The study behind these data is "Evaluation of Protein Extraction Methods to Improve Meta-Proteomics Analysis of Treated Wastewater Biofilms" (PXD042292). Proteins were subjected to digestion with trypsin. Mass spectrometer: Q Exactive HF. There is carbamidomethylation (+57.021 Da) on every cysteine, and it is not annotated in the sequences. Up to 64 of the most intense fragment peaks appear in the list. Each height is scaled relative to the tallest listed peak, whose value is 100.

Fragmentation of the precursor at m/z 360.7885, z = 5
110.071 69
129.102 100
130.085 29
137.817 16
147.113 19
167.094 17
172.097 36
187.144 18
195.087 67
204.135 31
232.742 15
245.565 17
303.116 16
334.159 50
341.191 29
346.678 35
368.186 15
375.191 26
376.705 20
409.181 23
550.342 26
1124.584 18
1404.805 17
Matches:
#1 SKEHANIGTIGHVDHGK: 90%
PTMs: none | Elemental formula: C76H122N26O25 | Theoretical neutral mass: 1798.9074 Da | Precursor mass error: -0.7 ppm | Intensity explained: 70% | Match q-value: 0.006 | Residues whose order the peaks leave open: S1-N6, I7-I10, H12-D14
Peak annotations:
ion	m/z
y1-H2O	129.10
imm(H)	110.07
int(GH)	195.09
b6++	334.16
y6++	346.68
y2	204.14
y3	341.19
y1-NH3	130.09
y7++	375.19
int(GHVD)	409.18
y1	147.11
int(GH-CO)	167.09